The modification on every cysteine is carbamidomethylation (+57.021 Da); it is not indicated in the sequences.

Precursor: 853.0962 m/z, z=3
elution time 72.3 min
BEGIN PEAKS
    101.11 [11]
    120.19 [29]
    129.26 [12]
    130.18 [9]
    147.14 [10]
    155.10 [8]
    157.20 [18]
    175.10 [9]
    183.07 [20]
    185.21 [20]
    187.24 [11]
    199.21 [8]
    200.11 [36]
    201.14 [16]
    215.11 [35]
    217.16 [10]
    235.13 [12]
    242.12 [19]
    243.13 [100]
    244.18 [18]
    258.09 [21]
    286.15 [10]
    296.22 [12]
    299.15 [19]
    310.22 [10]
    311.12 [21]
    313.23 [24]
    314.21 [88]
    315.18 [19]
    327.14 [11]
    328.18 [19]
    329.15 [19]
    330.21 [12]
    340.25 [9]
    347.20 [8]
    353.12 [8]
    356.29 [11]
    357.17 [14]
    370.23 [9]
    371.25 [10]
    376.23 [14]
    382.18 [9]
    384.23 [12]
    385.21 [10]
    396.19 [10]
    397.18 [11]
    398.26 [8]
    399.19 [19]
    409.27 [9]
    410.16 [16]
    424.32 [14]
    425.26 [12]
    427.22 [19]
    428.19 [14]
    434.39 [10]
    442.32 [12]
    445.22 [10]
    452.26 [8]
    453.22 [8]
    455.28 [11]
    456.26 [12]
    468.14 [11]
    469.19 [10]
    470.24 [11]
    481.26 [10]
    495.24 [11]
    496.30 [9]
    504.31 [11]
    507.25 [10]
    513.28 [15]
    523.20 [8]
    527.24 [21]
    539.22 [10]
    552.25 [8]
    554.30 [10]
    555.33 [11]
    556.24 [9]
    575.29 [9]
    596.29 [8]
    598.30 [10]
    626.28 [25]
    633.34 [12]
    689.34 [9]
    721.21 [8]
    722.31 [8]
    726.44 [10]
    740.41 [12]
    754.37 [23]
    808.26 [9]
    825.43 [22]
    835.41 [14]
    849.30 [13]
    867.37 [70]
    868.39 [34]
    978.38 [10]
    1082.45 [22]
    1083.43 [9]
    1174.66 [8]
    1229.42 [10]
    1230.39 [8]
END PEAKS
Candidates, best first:
* LEALQAQVADAAFFSQPHEQTQK | secure
Modifications: none; Formula: C113H173N31O37; Calculated mass: 2556.2609 Da; Mass error: +2.3 ppm; Bond coverage: 12 of 22; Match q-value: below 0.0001; Measured neutral mass: 2556.267 Da; Stretches of unproven order: L1-E2, V8-F14, S15-Q16, P17-H18, T21-Q22
Fragment assignments: {"243.13": "b2", "314.21": "b3", "867.37": "y7", "215.11": "a2", "868.39": "y7 isotope", "120.19": "immonium F", "626.28": "b6", "754.37": "b7", "825.43": "a8", "1082.45": "y9", "527.24": "a5", "258.09": "y2-NH3", "427.22": "b4", "399.19": "a4", "835.41": "b8-H2O", "376.23": "y3", "633.34": "y5", "555.33": "b5", "504.31": "y4", "598.30": "a6", "147.14": "y1", "286.15": "a3", "1083.43": "y9 isotope"}

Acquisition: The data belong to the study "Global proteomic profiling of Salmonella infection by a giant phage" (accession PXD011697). Species: Salmonella phage SPN3US. The sample: material: cells; medium: M9CA medium with glucose. Digestion: trypsin. Which instrument? Orbitrap Fusion Lumos. Fragment masses are of low resolution, good to about 0.5 m/z.